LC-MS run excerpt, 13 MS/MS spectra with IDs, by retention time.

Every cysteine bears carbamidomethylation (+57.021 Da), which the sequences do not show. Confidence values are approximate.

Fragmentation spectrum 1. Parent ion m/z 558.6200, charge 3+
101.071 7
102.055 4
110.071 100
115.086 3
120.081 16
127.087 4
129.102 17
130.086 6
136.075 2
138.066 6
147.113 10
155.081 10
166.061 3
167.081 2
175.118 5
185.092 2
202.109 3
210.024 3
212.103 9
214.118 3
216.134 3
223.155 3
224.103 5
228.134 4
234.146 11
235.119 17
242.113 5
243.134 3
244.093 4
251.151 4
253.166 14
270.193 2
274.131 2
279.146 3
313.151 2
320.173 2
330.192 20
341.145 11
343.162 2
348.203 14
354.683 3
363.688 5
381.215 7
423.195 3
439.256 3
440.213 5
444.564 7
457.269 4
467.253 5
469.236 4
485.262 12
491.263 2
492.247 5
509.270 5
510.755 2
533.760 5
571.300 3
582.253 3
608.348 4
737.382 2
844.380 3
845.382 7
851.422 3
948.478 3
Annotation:
147.11 → y1 +K
234.15 → y2 +S
381.22 → y3 +F
509.27 → y4 +Q
737.38 → y6 +EV
851.42 → y7 +N
948.48 → y8 +P
235.12 → b2 +HP
348.20 → b3 +L
485.26 → b4 +H
243.13 → b4^2
320.17 → b6^2 +PG
363.69 → b7^2 +S
469.24 → b9^2 +PN
533.76 → b10^2 +E
129.10 → y1-H2O
130.09 → y1-NH3
216.13 → y2-H2O
491.26 → y4-H2O
492.25 → y4-NH3
330.19 → b3-H2O
467.25 → b4-H2O
354.68 → b7-H2O^2
457.27 → a4
127.09 → PG-CO internal
155.08 → PG internal
167.08 → SP-H2O internal
185.09 → SP internal
212.10 → PN internal
223.16 → LH-CO internal
224.10 → PGS-H2O internal
228.13 → VQ internal
242.11 → PGS internal
244.09 → NE internal
251.15 → LH internal
341.15 → PNE internal
343.16 → NEV internal
440.21 → PNEV internal
582.25 → PGSPNE internal
101.07 → Q immonium
102.06 → E immonium
110.07 → H immonium
120.08 → F immonium
Candidates, best first:
1. HPLHPGSPNEVQFSK (confident, 99%)
Monoisotopic mass: 1672.8322 Da
Precursor error: +3.6 ppm
Matched intensity: 82%
Bond coverage: 12 of 14
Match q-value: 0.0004
Neutral mass: 1672.838 Da

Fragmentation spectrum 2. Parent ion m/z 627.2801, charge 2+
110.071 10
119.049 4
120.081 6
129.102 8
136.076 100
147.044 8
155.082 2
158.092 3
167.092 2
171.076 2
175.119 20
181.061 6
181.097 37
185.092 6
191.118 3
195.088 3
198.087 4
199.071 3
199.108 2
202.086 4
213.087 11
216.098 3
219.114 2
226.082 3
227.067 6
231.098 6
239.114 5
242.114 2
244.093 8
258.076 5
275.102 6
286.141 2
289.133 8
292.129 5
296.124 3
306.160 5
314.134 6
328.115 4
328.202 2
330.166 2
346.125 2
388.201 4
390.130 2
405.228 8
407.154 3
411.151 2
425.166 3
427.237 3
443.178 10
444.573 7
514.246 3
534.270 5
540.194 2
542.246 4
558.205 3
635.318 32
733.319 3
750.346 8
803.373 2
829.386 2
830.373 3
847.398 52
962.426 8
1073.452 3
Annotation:
175.12 → y1 +R
306.16 → y2 +M
405.23 → y3 +V
534.27 → y4 +E
635.32 → y5 +T
750.35 → y6 +D
847.40 → y7 +P
962.43 → y8 +D
292.13 → b2 +YQ
407.15 → b3 +D
158.09 → y1-NH3
289.13 → y2-NH3
388.20 → y3-NH3
733.32 → y6-NH3
829.39 → y7-H2O
830.37 → y7-NH3
1073.45 → y9-NH3
275.10 → b2-NH3
390.13 → b3-NH3
185.09 → DP-CO internal
213.09 → DP internal
216.10 → QD-CO internal
231.10 → TE internal
244.09 → QD internal
296.12 → PDT-H2O internal
314.13 → PDT internal
328.12 → DPD internal
330.17 → TEV internal
346.13 → DTE internal
443.18 → PDTE internal
542.25 → PDTEV internal
136.08 → Y immonium
Candidates, best first:
1. YQDPDTEVMR (confident, 99%)
Monoisotopic mass: 1252.5394 Da
Precursor error: +5.0 ppm
Matched intensity: 69%
Bond coverage: 8 of 9
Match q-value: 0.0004
Neutral mass: 1252.546 Da

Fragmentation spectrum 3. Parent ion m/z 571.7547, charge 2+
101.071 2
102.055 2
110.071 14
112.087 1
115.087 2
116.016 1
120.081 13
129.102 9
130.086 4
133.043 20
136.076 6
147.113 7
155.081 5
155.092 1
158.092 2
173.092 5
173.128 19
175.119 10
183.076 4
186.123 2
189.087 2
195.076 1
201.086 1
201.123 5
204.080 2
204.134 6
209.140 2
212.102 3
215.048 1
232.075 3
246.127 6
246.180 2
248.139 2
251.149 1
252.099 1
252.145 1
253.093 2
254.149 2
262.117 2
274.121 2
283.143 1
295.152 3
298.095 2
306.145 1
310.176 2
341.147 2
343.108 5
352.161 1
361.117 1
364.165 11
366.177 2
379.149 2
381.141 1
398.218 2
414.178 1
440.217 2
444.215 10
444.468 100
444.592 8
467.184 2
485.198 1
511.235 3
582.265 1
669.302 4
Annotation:
147.11 → y1 +K
204.13 → y2 +G
364.17 → y3 +C
511.24 → y4 +F
582.27 → y5 +A
669.30 → y6 +S
201.09 → b2 +EA
361.12 → b3 +C
129.10 → y1-H2O
130.09 → y1-NH3
186.12 → y2-H2O
183.08 → b2-H2O
343.11 → b3-H2O
102.06 → a1
173.09 → a2
120.08 → F immonium
133.04 → C(cam) immonium
Candidates, best first:
1. EACLSAFCGK (confident, 99%)
Monoisotopic mass: 1141.4896 Da
Precursor error: +4.6 ppm
Matched intensity: 28%
Bond coverage: 8 of 9
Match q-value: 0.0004
Neutral mass: 1141.495 Da

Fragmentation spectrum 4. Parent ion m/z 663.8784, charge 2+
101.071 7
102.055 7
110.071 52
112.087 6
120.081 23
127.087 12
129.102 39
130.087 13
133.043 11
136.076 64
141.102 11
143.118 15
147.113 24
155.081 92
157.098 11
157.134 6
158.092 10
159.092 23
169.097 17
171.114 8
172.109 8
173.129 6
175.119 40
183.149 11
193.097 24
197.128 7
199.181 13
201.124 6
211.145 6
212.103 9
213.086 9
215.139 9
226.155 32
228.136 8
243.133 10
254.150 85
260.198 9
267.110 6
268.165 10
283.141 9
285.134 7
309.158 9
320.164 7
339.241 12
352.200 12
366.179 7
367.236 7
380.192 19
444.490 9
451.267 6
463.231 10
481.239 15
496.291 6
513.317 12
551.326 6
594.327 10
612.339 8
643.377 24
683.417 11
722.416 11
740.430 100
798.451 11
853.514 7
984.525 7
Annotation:
147.11 → y1 +K
260.20 → y2 +L
643.38 → y6
740.43 → y7 +P
853.51 → y8 +I
129.10 → y1-H2O
130.09 → y1-NH3
722.42 → y7-H2O
193.10 → a2
254.15 → PGV internal
283.14 → PNA internal
309.16 → PPN internal
367.24 → PGVI internal
380.19 → PPNA internal
481.24 → PPNAT internal
594.33 → PPNATL internal
136.08 → Y immonium
Candidates, best first:
1. GYPGVIPPNATLK (fairly confident, 90%)
Monoisotopic mass: 1325.7343 Da
Precursor error: +6.0 ppm
Matched intensity: 43%
Bond coverage: 5 of 12
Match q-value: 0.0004
Neutral mass: 1325.742 Da

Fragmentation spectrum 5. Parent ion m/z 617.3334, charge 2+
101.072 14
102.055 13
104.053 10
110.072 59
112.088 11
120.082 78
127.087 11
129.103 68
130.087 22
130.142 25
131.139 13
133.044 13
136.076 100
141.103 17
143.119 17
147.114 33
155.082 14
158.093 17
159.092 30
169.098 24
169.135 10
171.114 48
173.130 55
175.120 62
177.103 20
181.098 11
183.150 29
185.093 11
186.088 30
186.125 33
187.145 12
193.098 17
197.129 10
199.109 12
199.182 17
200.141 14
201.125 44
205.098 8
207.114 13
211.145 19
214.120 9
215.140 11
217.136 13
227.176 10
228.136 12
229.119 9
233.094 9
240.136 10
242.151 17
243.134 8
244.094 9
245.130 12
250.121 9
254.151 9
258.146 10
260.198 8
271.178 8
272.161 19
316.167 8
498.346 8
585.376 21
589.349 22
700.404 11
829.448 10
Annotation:
175.12 → y1 +R
498.35 → y4 +PLL
585.38 → y5 +S
700.40 → y6 +D
829.45 → y7 +E
171.11 → b2 +LG
242.15 → b3 +A
158.09 → y1-NH3
271.18 → y2-NH3
143.12 → a2
102.06 → E immonium
112.09 → R-NH3 immonium
136.08 → Y immonium
Candidates, best first:
1. LGAYEDSPLLR (confident, 99%)
Monoisotopic mass: 1232.6401 Da
Precursor error: +9.8 ppm
Matched intensity: 26%
Bond coverage: 7 of 10
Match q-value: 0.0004
Neutral mass: 1232.652 Da

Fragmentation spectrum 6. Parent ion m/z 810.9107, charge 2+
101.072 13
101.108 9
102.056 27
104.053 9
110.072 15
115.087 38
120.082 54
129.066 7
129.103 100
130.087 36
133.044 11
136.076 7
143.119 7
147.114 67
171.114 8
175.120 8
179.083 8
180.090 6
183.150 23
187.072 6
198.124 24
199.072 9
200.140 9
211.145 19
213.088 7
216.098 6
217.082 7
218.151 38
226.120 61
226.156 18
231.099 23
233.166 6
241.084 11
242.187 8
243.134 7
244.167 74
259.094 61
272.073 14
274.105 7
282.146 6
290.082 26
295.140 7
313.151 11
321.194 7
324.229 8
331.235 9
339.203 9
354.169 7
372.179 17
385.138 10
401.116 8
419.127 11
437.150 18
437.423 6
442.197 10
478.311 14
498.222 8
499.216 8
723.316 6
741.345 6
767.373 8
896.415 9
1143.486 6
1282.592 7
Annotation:
147.11 → y1 +K
218.15 → y2 +A
331.24 → y3 +L
478.31 → y4 +F
767.37 → y6 +CE
896.42 → y7 +E
1282.59 → y11
211.15 → b2 +IP
339.20 → b3 +Q
1143.49 → b10
129.10 → y1-H2O
130.09 → y1-NH3
200.14 → y2-H2O
321.19 → b3-H2O
183.15 → a2
274.11 → SEG internal
295.14 → PQS-H2O internal
313.15 → PQS internal
401.12 → ECE-H2O internal
419.13 → ECE internal
437.15 → CEF internal
442.20 → PQSE internal
499.22 → PQSEG internal
101.07 → Q immonium
101.11 → K immonium
102.06 → E immonium
120.08 → F immonium
133.04 → C(cam) immonium
Candidates, best first:
1. IPQSEGLECEFLAK (confident, 99%)
Monoisotopic mass: 1619.7865 Da
Precursor error: +12.5 ppm
Matched intensity: 50%
Bond coverage: 8 of 13
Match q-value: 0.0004
Neutral mass: 1619.807 Da

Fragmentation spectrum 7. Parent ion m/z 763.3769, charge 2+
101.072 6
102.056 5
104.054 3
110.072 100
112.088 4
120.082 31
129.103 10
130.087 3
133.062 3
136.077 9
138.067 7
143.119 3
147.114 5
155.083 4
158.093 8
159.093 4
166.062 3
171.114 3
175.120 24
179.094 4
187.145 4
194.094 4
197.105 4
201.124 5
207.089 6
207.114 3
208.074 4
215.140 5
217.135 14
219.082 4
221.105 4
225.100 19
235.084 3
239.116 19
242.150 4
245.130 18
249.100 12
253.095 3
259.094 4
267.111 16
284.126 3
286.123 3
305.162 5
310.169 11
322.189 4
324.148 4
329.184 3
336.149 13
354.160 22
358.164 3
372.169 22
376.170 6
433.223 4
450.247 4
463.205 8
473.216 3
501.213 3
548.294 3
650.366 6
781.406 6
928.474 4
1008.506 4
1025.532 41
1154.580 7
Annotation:
175.12 → y1 +R
322.19 → y2 +F
450.25 → y3 +Q
650.37 → y5 +SL
781.41 → y6 +M
928.47 → y7 +F
1025.53 → y8 +P
1154.58 → y9 +E
372.17 → b3 +FSH
501.21 → b4 +E
158.09 → y1-NH3
305.16 → y2-NH3
433.22 → y3-NH3
1008.51 → y8-NH3
354.16 → b3-H2O
207.11 → a2
473.22 → a4
197.11 → SH-CO internal
201.12 → SL internal
207.09 → SH-H2O internal
217.14 → PF-CO internal
219.08 → MS internal
225.10 → SH internal
239.12 → HE-CO internal
242.15 → LQ internal
245.13 → PF internal
249.10 → HE-H2O internal
267.11 → HE internal
329.18 → SLQ internal
376.17 → PFM internal
463.21 → PFMS internal
101.07 → Q immonium
102.06 → E immonium
104.05 → M immonium
110.07 → H immonium
112.09 → R-NH3 immonium
120.08 → F immonium
Candidates, best first:
1. FSHEPFMSLQFR (confident, 99%)
Monoisotopic mass: 1524.7184 Da
Precursor error: +13.7 ppm
Matched intensity: 78%
Bond coverage: 8 of 11
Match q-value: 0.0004
Neutral mass: 1524.739 Da

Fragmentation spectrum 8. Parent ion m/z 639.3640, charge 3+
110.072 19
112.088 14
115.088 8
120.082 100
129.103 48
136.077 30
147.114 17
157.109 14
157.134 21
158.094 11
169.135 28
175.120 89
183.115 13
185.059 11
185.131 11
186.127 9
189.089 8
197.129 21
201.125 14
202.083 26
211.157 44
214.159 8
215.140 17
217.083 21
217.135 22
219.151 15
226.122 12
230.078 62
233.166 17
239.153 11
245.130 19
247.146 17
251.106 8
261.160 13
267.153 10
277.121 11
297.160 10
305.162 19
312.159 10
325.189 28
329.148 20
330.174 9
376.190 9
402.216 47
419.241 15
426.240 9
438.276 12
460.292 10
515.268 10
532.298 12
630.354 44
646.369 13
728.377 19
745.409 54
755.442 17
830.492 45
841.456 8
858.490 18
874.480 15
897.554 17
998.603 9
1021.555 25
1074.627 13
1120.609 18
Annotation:
147.11 → y1 +K
460.29 → y4 +ANK
897.55 → y8
998.60 → y9 +T
230.08 → b2 +ND
329.15 → b3 +V
129.10 → y1-H2O
202.08 → a2
120.08 → F immonium
Candidates, best first:
1. NDVFLSEITPVQIANKK (fairly confident, 90%)
Monoisotopic mass: 1915.0415 Da
Precursor error: +15.0 ppm
Matched intensity: 23%
Bond coverage: 6 of 16
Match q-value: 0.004
Neutral mass: 1915.070 Da

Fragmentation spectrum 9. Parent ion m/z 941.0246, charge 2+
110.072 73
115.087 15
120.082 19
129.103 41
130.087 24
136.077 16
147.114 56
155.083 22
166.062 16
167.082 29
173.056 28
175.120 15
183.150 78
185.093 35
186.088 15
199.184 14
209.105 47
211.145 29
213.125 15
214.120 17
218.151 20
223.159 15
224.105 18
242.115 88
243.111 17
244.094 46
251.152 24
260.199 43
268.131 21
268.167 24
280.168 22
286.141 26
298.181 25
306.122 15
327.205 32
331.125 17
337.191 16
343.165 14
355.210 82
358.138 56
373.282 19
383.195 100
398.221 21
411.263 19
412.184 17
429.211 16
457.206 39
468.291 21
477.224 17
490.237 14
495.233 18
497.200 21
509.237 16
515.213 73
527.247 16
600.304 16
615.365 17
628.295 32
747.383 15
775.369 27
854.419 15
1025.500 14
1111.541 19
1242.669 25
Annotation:
147.11 → y1 +K
260.20 → y2 +L
373.28 → y3 +L
173.06 → b2 +DG
244.09 → b3 +A
358.14 → b4 +N
457.21 → b5 +V
854.42 → b8 +FLH
129.10 → y1-H2O
130.09 → y1-NH3
429.21 → a5
186.09 → GGA internal
243.11 → GAN internal
268.13 → TPS-H2O internal
286.14 → TPS internal
398.22 → FLH internal
411.26 → PSLL internal
110.07 → H immonium
120.08 → F immonium
Candidates, best first:
1. DGANVFLHGGAATPSLLLK (fairly confident, 90%)
Monoisotopic mass: 1880.0156 Da
Precursor error: +10.1 ppm
Matched intensity: 32%
Bond coverage: 8 of 18
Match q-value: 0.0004
Neutral mass: 1880.035 Da

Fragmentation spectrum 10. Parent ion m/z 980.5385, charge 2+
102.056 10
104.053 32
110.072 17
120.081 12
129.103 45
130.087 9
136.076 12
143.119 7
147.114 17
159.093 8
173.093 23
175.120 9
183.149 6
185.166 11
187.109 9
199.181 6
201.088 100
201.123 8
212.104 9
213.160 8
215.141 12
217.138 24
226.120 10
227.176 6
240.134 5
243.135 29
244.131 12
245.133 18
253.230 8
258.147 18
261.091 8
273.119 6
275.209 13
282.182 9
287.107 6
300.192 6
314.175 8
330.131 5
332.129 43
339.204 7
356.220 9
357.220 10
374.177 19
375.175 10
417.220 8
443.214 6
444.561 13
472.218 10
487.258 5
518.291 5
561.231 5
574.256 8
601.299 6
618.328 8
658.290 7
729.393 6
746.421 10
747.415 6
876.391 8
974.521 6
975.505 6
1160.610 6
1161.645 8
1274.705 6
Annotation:
147.11 → y1 +K
275.21 → y2 +K
618.33 → y5 +NND
746.42 → y6 +K
974.52 → y8 +LD
201.09 → b2 +AE
332.13 → b3 +M
574.26 → b5 +LE
129.10 → y1-H2O
130.09 → y1-NH3
487.26 → y4-NH3
601.30 → y5-NH3
729.39 → y6-NH3
173.09 → a2
282.18 → LSV-H2O internal
300.19 → LSV internal
356.22 → LEL internal
374.18 → EML internal
472.22 → DKNN internal
102.06 → E immonium
104.05 → M immonium
Candidates, best first:
1. AEMLELLSVLDKNNDKK (confident, 99%)
Monoisotopic mass: 1959.0347 Da
Precursor error: +14.2 ppm
Matched intensity: 49%
Bond coverage: 8 of 16
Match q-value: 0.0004
Neutral mass: 1959.062 Da

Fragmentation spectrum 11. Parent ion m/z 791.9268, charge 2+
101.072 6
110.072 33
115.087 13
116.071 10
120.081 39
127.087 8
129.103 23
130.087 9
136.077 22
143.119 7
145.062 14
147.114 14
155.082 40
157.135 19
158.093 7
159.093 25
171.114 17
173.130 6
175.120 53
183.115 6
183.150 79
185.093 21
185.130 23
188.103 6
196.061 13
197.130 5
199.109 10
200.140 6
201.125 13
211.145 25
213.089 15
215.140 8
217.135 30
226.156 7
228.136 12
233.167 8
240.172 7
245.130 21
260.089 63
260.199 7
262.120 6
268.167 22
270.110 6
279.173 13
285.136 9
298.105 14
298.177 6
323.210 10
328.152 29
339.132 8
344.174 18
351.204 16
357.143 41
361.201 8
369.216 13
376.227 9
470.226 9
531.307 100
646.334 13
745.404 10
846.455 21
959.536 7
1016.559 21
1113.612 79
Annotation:
175.12 → y1 +R
361.20 → y2 +W
531.31 → y4 +GL
646.33 → y5 +D
745.40 → y6 +V
846.46 → y7 +T
959.54 → y8 +L
1016.56 → y9 +G
1113.61 → y10 +P
145.06 → b2 +SG
260.09 → b3 +D
357.14 → b4 +P
470.23 → b5 +L
158.09 → y1-NH3
344.17 → y2-NH3
339.13 → b4-H2O
127.09 → PG-CO internal
143.12 → GL-CO internal
155.08 → PG internal
171.11 → GL internal
173.13 → TV-CO internal
183.12 → TV-H2O internal
183.15 → PL-CO internal
185.09 → DP-CO internal
197.13 → LT-H2O internal
201.13 → TV internal
211.15 → PL internal
213.09 → DP internal
215.14 → LT internal
268.17 → LPG internal
270.11 → GDP internal
369.22 → PGLT internal
159.09 → W immonium
Candidates, best first:
1. SGDPLPGLTVDGLWR (confident, 99%)
Monoisotopic mass: 1581.8151 Da
Precursor error: +15.1 ppm
Matched intensity: 64%
Bond coverage: 12 of 14
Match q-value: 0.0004
Neutral mass: 1581.839 Da

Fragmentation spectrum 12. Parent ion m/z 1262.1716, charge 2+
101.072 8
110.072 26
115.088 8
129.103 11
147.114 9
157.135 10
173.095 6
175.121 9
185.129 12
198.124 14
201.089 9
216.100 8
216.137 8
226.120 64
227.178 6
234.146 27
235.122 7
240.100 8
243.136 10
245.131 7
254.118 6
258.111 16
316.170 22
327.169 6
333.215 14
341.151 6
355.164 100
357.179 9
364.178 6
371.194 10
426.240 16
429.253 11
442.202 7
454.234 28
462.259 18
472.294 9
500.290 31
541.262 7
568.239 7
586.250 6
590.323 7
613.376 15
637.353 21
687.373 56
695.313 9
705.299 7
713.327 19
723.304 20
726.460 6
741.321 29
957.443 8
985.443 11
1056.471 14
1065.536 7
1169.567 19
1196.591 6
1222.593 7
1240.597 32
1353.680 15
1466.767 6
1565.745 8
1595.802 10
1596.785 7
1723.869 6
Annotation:
147.11 → y1 +K
234.15 → y2 +S
333.22 → y3 +V
462.26 → y4 +E
590.32 → y5 +Q
687.37 → y6 +P
201.09 → b2 +EA
741.32 → b8
985.44 → b10 +PF
1056.47 → b11 +A
1169.57 → b12 +L
1240.60 → b13 +A
1353.68 → b14 +I
1466.77 → b15 +L
1595.80 → b16 +E
1723.87 → b17 +Q
129.10 → y1-H2O
216.14 → y2-H2O
254.12 → b3-H2O
341.15 → b4-H2O
442.20 → b5-H2O
586.25 → b7-H2O
723.30 → b8-H2O
1222.59 → b13-H2O
173.10 → a2
713.33 → a8
957.44 → a10
316.17 → PFA internal
355.16 → PQE internal
357.18 → QEV internal
371.19 → LEQ internal
429.25 → PFAL internal
454.23 → PQEV internal
500.29 → PFALA internal
541.26 → PQEVS internal
613.38 → PFALAI internal
101.07 → Q immonium
110.07 → H immonium
Candidates, best first:
1. EAASTGSHPFALAILEQIPQEVSK (confident, 99%)
Monoisotopic mass: 2522.3017 Da
Precursor error: +10.7 ppm
Matched intensity: 69%
Bond coverage: 16 of 23
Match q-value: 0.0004
Neutral mass: 2522.329 Da

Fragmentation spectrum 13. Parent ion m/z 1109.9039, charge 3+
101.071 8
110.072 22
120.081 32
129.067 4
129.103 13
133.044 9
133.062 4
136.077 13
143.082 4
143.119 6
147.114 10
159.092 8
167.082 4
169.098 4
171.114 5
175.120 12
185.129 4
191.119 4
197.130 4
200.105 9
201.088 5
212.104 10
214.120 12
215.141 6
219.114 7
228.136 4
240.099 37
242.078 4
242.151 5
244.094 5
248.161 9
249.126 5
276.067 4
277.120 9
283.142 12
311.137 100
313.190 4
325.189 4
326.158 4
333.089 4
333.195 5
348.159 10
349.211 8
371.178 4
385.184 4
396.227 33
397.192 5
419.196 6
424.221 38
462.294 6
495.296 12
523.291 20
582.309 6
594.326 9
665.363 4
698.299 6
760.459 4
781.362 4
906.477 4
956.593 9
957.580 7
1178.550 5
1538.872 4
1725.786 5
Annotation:
147.11 → y1 +K
248.16 → y2 +T
349.21 → y3 +T
462.29 → y4 +L
760.46 → y8
240.10 → b2 +[-17.0265]-QQ
311.14 → b3 +A
424.22 → b4 +L
523.29 → b5 +V
594.33 → b6 +A
665.36 → b7 +A
129.10 → y1-H2O
212.10 → a2
283.14 → a3
396.23 → a4
495.30 → a5
129.07 → GA internal
143.08 → AA internal
143.12 → VA-CO internal
171.11 → VA internal
185.13 → AL internal
191.12 → AF-CO internal
197.13 → PV internal
200.11 → QA internal
201.09 → EA internal
214.12 → AAA internal
215.14 → LT internal
219.11 → AF internal
228.14 → VGA internal
242.15 → VAA internal
249.13 → FE-CO internal
277.12 → FE internal
313.19 → QAL internal
325.19 → PVGA internal
348.16 → AFE internal
371.18 → CPI internal
385.18 → AQAN internal
419.20 → AAFE internal
582.31 → PISHF internal
101.07 → Q immonium
110.07 → H immonium
120.08 → F immonium
133.04 → C(cam) immonium
136.08 → Y immonium
Candidates, best first:
1. [-17.0265]-QQALVAAAFEAQANAYCPISHFPVGAAVLTTK (fairly confident, 90%)
Monoisotopic mass: 3326.6758 Da
Precursor error: +4.2 ppm
Matched intensity: 83%
Bond coverage: 11 of 31
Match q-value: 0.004
Neutral mass: 3326.690 Da

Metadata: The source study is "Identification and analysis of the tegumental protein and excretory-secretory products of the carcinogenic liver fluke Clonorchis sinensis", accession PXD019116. The study's record names Rattus norvegicus and Clonorchis sinensis. Conditions of this sample: time: adult stage. Cleaved with trypsin. Instrument used: LTQ Orbitrap Elite.